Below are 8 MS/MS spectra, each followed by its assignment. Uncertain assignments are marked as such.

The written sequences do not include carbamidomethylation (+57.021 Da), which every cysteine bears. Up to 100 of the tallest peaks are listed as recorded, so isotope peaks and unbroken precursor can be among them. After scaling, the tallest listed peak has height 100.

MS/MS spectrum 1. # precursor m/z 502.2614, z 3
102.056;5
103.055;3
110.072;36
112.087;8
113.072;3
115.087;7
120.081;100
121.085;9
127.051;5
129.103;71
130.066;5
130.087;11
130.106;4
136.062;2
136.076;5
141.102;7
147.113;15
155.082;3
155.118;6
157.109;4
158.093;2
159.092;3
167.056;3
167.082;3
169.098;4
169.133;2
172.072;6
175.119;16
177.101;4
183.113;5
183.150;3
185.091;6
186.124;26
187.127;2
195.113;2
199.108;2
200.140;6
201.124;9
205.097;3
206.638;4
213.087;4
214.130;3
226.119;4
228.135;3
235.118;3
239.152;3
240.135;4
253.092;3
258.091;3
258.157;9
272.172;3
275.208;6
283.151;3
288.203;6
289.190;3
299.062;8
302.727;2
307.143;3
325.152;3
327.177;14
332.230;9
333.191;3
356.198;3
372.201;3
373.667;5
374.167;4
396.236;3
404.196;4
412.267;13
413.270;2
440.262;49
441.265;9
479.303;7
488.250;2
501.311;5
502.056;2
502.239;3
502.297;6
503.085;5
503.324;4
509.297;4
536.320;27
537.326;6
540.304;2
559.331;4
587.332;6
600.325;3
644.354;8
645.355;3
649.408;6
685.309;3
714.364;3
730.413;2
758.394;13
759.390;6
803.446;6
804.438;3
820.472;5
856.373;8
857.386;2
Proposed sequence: RTS[Phospho]IFGNLGFGKK, probability 95%
Elemental formula: C65H106N19O20P; Precursor error: +1.6 ppm; Explained intensity: 60%
Matched peaks: 112.087 R-NH3 immonium, 120.081 F immonium, 121.085 F immonium iso1, 129.103 y1-H2O, 130.087 y1-NH3, 130.106 y1-H2O iso1, 147.113 y1, 172.072 internal GN, 177.101 internal FG-CO, 186.124 internal GK, 187.127 internal GK iso1, 200.140 internal NL-CO, 205.097 internal FG, 228.135 internal NL, 258.157 b2, 275.208 y2, 327.177 b3-H3PO4, 332.230 y3, 333.191 internal FGK, 440.262 b4-H3PO4, 441.265 b4-H3PO4 iso1, 479.303 y4, 536.320 y5, 537.326 y5 iso1, 587.332 b5-H3PO4, 644.354 b6-H3PO4, 645.355 b6-H3PO4 iso1, 649.408 y6, 685.309 b5, 758.394 b7-H3PO4, 803.446 y8-NH3, 820.472 y8, 856.373 b7

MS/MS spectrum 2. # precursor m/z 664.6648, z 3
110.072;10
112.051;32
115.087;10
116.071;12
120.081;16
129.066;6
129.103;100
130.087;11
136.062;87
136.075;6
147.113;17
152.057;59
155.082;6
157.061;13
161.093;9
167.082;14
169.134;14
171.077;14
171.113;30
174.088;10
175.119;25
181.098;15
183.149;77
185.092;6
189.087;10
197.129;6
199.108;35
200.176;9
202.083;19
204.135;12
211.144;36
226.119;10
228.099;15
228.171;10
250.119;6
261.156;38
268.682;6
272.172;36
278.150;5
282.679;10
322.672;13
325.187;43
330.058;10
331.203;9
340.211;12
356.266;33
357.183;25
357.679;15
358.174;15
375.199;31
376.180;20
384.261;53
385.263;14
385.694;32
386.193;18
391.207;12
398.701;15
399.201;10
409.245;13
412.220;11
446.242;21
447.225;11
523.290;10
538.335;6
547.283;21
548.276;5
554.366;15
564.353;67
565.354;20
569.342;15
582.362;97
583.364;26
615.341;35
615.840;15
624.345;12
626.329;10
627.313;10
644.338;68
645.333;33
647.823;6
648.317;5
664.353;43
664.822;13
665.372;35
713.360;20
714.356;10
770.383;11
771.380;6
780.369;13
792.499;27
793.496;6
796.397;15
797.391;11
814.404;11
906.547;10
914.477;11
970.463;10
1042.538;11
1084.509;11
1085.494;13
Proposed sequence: KVGVPTPINSSTS[Phospho]PTANGGK, probability 80%; KVGVPTPINS[Phospho]STSPTANGGK, probability 5%; KVGVPTPINSS[Phospho]TSPTANGGK, probability 5%
Matched peaks for the first candidate: 129.103 y1-H2O, 130.087 y1-NH3, 147.113 y1, 200.176 a2, 204.135 y2, 211.144 b2-NH3, 228.171 b2, 261.156 y3, 282.679 b6-H2O++, 322.672 y7++, 325.187 internal PIN, 331.203 b7-H2O++, 340.211 b7++, 356.266 a4, 357.183 y8-H3PO4++, 358.174 y4-NH3, 375.199 y4, 384.261 b4, 385.263 b4 iso1, 409.245 internal PTPI, 412.220 internal PINS, 523.290 internal PTPIN, 547.283 y6, 554.366 a6, 564.353 b6-H2O, 565.354 b6-H2O iso1, 582.362 b6, 583.364 b6 iso1, 626.329 y7-H2O, 627.313 y7-NH3, 644.338 y7, 713.360 y8-H3PO4, 792.499 b8, 793.496 b8 iso1, 814.404 y9-H3PO4, 906.547 b9

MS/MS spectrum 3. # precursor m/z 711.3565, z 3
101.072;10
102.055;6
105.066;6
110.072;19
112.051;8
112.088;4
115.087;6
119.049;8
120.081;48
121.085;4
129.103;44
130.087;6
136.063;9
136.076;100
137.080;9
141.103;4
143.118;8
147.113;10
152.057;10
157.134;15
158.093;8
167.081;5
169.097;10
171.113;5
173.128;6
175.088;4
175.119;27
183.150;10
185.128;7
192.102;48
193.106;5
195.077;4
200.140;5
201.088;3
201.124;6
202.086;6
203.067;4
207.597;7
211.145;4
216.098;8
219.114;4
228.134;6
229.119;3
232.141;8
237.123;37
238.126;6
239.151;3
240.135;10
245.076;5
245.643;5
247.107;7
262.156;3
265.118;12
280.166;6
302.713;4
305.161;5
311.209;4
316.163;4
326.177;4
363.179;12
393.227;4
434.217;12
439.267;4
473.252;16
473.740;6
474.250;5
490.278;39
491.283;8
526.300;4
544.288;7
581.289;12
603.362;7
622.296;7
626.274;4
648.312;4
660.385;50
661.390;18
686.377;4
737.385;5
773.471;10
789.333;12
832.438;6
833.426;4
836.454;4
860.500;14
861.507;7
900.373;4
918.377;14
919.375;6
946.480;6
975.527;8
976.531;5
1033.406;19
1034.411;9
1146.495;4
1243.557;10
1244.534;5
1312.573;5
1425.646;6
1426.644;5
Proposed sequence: ALSSGHS[Phospho]PLNLDSLGLPAFR, probability 70%; ALS[Phospho]SGHSPLNLDSLGLPAFR, probability 15%; ALSS[Phospho]GHSPLNLDSLGLPAFR, probability 10%
Matched peaks for the first candidate: 110.072 H immonium, 112.088 R-NH3 immonium, 120.081 F immonium, 121.085 F immonium iso1, 157.134 a2, 158.093 y1-NH3, 175.119 y1, 185.128 b2, 245.643 y4++, 305.161 y2-NH3, 393.227 y3, 473.252 y4-NH3, 473.740 b10-H3PO4++, 490.278 y4, 491.283 y4 iso1, 603.362 y5, 622.296 b7-H3PO4, 660.385 y6, 661.390 y6 iso1, 773.471 y7, 832.438 b9-H3PO4, 860.500 y8, 861.507 y8 iso1, 946.480 b10-H3PO4, 975.527 y9, 976.531 y9 iso1

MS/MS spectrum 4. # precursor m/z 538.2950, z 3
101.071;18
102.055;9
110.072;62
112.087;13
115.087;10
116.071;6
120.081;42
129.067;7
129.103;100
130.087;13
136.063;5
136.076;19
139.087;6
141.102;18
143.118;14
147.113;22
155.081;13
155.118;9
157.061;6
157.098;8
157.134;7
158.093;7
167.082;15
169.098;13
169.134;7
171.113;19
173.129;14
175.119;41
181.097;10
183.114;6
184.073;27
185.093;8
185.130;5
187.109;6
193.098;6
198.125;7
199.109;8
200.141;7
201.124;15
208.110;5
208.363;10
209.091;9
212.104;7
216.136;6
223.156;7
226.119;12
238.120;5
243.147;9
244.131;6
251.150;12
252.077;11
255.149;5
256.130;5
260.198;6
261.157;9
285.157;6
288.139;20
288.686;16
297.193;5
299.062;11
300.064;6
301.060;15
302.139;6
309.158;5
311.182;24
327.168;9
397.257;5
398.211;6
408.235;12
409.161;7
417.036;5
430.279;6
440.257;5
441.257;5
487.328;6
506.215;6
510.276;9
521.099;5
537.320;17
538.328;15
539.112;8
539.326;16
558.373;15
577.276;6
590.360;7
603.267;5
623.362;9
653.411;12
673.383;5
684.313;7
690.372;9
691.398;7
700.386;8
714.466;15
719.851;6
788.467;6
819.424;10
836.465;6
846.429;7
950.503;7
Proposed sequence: RAT[Phospho]PPPAQGVAALRK, probability 90%
Elemental formula: C67H118N23O21P; Precursor error: +1.3 ppm; Explained intensity: 23%
Matched peaks: 101.071 Q immonium, 112.087 R-NH3 immonium, 129.103 y1-H2O, 130.087 y1-NH3, 147.113 y1, 200.141 y3-NH3++, 302.139 b5++, 311.182 b3-H3PO4, 408.235 b4-H3PO4, 409.161 b3, 506.215 b4, 558.373 y5, 603.267 b5, 673.383 b7-H3PO4, 714.466 y7

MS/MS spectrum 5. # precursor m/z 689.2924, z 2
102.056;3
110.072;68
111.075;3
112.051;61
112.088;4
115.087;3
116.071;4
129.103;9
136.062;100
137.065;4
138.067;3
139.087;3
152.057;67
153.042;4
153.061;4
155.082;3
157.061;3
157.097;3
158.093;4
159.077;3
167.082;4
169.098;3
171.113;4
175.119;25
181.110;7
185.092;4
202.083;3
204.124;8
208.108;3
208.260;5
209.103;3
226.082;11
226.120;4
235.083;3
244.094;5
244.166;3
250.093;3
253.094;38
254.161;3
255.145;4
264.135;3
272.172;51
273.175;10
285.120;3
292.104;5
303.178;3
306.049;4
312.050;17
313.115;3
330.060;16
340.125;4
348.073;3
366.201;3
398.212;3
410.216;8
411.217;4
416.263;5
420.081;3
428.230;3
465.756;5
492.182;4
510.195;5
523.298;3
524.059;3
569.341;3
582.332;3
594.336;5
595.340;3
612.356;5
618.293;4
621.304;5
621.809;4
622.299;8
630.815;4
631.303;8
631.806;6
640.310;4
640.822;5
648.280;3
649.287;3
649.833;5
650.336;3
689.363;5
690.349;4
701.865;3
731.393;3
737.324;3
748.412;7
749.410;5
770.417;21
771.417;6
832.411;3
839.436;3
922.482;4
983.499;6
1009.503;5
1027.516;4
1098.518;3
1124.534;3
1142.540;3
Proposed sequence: HDSTS[Phospho]PGAELQR, probability 60%; HDST[Phospho]SPGAELQR, probability 35%
Matched peaks for the first candidate: 102.056 E immonium, 110.072 H immonium, 111.075 H immonium iso1, 112.088 R-NH3 immonium, 158.093 y1-NH3, 175.119 y1, 226.120 internal PGA, 235.083 b2-H2O, 253.094 b2, 303.178 y2, 340.125 b3, 416.263 y3, 510.195 b5-H3PO4, 640.310 p-H3PO4++, 770.417 y7, 771.417 y7 iso1, 839.436 y8-H3PO4, 1027.516 y10-H3PO4, 1142.540 y11-H3PO4

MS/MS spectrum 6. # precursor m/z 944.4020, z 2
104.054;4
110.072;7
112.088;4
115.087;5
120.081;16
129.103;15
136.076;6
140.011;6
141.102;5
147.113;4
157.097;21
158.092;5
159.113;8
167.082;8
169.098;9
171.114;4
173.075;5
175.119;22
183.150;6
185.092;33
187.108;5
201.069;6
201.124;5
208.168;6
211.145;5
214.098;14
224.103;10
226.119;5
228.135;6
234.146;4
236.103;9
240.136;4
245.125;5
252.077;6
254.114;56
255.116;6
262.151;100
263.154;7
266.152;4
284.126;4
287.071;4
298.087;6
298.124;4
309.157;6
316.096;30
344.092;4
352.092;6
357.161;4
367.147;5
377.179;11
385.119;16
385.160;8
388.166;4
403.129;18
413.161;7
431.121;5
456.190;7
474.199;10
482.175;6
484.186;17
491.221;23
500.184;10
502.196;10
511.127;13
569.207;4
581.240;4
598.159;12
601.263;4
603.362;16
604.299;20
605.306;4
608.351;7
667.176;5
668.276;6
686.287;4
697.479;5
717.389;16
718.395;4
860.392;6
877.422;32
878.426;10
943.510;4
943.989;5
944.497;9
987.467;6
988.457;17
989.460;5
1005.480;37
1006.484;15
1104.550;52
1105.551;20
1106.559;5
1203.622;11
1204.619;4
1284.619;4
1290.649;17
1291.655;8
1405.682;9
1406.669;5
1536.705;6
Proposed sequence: SPS[Phospho]MDSVVQCLLNDSR, probability 75%; S[Phospho]PSMDSVVQCLLNDSR, probability 25%
Matched peaks for the first candidate: 104.054 M immonium, 112.088 R-NH3 immonium, 157.097 a2, 158.092 y1-NH3, 159.113 internal SV-CO, 167.082 b2-H2O, 169.098 internal SV-H2O, 175.119 y1, 185.092 b2, 187.108 internal SV, 228.135 internal VQ, 245.125 y2-NH3, 254.114 b3-H3PO4, 255.116 b3-H3PO4 iso1, 262.151 y2, 263.154 y2 iso1, 352.092 b3, 377.179 y3, 388.166 internal VQC, 474.199 y4-NH3, 491.221 y4, 500.184 b5-H3PO4, 511.127 internal PS[Phospho]MD, 598.159 b5, 604.299 y5, 605.306 y5 iso1, 667.176 b6-H2O, 686.287 b7-H3PO4, 717.389 y6, 718.395 y6 iso1, 860.392 y7-NH3, 877.422 y7, 878.426 y7 iso1, 987.467 y8-H2O, 988.457 y8-NH3, 989.460 y8-NH3 iso1, 1005.480 y8, 1006.484 y8 iso1, 1104.550 y9, 1105.551 y9 iso1, 1106.559 y9 iso2, 1203.622 y10, 1204.619 y10 iso1, 1290.649 y11, 1291.655 y11 iso1, 1405.682 y12, 1536.705 y13

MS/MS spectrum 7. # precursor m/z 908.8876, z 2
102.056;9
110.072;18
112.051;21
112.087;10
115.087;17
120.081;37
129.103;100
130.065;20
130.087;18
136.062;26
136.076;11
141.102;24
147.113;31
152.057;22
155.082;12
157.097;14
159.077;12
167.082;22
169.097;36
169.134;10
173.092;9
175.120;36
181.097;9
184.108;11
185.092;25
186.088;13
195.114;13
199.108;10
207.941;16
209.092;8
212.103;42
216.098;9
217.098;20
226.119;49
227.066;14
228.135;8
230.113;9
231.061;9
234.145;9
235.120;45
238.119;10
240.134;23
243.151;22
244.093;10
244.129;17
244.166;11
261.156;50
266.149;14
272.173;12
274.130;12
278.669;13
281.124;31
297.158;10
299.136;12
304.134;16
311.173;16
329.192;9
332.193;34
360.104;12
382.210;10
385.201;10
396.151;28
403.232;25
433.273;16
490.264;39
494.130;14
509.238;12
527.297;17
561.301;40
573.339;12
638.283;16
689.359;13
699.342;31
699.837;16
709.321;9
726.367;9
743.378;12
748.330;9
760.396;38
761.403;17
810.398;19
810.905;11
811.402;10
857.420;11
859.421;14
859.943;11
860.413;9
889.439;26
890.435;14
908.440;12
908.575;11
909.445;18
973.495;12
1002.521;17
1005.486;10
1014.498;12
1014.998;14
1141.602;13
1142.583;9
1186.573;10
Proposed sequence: FSSPNS[Phospho]DLEAQASAANK, probability 90%; FSS[Phospho]PNSDLEAQASAANK, probability 5%
Elemental formula: C72H114N21O32P; Precursor error: -3.8 ppm; Explained intensity: 39%
Matched peaks for the first candidate: 102.056 E immonium, 120.081 F immonium, 129.103 y1-H2O, 130.087 y1-NH3, 147.113 y1, 212.103 internal ASA-H2O, 217.098 b2-H2O, 230.113 internal ASA, 244.129 y2-NH3, 261.156 y2, 281.124 internal SPN-H2O, 299.136 internal SPN, 332.193 y3, 403.232 y4, 490.264 y5, 494.130 internal PNS[Phospho]D, 561.301 y6, 689.359 y7, 699.342 y14-H3PO4++, 748.330 y14++, 760.396 y8, 761.403 y8 iso1, 889.439 y9, 890.435 y9 iso1, 1002.521 y10, 1186.573 y12-H3PO4

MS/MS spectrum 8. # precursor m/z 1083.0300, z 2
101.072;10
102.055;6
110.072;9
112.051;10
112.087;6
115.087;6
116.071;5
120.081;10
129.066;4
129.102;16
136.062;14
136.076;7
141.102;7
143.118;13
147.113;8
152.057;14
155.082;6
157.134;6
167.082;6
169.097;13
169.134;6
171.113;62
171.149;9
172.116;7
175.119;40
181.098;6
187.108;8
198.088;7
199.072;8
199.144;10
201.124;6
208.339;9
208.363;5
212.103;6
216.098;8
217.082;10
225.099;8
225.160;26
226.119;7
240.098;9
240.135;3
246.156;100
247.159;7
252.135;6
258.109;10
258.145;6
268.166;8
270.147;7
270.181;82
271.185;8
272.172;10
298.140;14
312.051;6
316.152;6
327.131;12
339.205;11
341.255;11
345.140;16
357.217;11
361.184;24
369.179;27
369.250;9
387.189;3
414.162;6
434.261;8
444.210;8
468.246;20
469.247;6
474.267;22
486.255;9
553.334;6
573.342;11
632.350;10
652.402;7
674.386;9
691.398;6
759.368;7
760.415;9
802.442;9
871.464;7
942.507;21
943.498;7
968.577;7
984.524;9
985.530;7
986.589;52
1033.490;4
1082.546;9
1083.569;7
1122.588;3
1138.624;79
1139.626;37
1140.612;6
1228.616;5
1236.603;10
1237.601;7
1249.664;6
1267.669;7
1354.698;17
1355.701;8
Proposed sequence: VAVVSEQSEPVAS[Phospho]QTVLDAR, probability 99%
Elemental formula: C88H150N25O36P; Precursor error: +1.9 ppm; Explained intensity: 61%
Matched peaks: 101.072 Q immonium, 102.055 E immonium, 112.087 R-NH3 immonium, 143.118 a2, 169.097 internal VS-H2O, 171.113 b2, 171.149 internal VV-CO, 172.116 b2 iso1, 175.119 y1, 187.108 internal VS, 198.088 internal QS-H2O, 199.072 internal SE-H2O, 199.144 internal VV, 201.124 internal TV, 216.098 internal QS, 217.082 internal SE, 240.098 internal EQ-H2O, 246.156 y2, 247.159 y2 iso1, 258.109 internal EQ, 268.166 internal PVA, 270.181 b3, 271.185 b3 iso1, 298.140 internal VSE-H2O, 316.152 internal VSE, 327.131 internal SEQ-H2O, 341.255 a4, 345.140 internal SEQ, 361.184 y3, 369.250 b4, 444.210 internal VSEQ, 474.267 y4, 573.342 y5, 674.386 y6, 802.442 y7, 871.464 y8-H3PO4, 942.507 y9-H3PO4, 1033.490 y19++, 1138.624 y11-H3PO4, 1139.626 y11-H3PO4 iso1, 1236.603 y11, 1237.601 y11 iso1, 1267.669 y12-H3PO4, 1354.698 y13-H3PO4, 1355.701 y13-H3PO4 iso1

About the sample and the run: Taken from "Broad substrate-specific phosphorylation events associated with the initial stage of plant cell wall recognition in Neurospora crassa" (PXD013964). Species: Neurospora crassa. Proteins were digested with trypsin. Acquired on Q Exactive.